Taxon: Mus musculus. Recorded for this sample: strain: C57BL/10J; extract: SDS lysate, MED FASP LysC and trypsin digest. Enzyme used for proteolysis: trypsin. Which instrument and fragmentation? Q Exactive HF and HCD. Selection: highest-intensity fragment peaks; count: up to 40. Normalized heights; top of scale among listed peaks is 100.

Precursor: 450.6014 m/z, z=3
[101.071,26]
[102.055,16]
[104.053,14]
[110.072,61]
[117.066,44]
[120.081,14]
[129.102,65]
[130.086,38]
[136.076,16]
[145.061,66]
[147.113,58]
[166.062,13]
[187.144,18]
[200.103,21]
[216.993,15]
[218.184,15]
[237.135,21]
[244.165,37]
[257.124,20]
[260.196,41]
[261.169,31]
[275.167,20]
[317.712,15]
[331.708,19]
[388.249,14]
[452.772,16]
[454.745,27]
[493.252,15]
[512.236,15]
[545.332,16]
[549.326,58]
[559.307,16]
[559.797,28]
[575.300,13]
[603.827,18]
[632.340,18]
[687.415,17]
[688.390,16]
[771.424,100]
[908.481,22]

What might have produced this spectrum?
ALRAHLLETTPK
Chance of being right: 0.99

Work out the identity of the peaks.
102.055 imm E | 110.072 imm H | 129.102 y(1)-H2O | 130.086 y(1)-NH3 | 147.113 y(1) | 244.165 y(2) | 275.167 b(5)++ | 331.708 b(6)++ | 388.249 b(7)++ | 452.772 b(8)++ | 549.326 b(5) | 575.300 y(5) | 688.390 y(6)